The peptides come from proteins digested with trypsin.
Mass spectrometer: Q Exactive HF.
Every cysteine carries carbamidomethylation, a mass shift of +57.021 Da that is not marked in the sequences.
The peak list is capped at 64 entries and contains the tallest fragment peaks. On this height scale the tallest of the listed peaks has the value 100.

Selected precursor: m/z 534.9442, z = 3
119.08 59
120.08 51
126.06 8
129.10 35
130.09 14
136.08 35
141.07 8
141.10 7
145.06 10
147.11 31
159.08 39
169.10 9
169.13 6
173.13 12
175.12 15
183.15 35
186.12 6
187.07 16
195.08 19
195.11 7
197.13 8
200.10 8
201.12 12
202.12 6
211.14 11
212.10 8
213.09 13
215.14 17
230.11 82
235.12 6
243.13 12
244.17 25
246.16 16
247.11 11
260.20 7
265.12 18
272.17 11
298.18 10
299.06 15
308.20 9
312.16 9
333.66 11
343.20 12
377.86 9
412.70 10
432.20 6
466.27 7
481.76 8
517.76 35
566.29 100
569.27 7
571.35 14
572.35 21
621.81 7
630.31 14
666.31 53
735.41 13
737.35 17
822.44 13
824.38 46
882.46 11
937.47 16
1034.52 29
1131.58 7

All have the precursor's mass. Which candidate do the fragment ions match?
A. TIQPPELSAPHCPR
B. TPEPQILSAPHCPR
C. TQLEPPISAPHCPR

C = TQLEPPISAPHCPR.

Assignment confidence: secure
Identified fragments: 141.07 internal-SA-H2O, 141.10 internal-AP-CO, 159.08 internal-SA, 169.10 internal-AP, 173.13 internal-IS-CO, 175.12 y1+, 183.15 internal-PI-CO, 195.11 internal-PP, 201.12 internal-IS, 202.12 a2+, 211.14 internal-PI, 212.10 b2-H2O+, 213.09 b2-NH3+, 215.14 internal-LE-CO, 230.11 b2+, 235.12 internal-PH, 243.13 internal-LE, 272.17 y2+, 298.18 internal-PIS, 308.20 internal-PPI, 333.66 y5++, 343.20 b3+, 412.70 y7++, 432.20 y3+, 466.27 internal-PPISA, 517.76 y9++, 566.29 y10++, 569.27 y4+, 621.81 y11-H2O++, 666.31 y5+, 737.35 y6+, 824.38 y7+, 937.47 y8+, 1034.52 y9+, 1131.58 y10+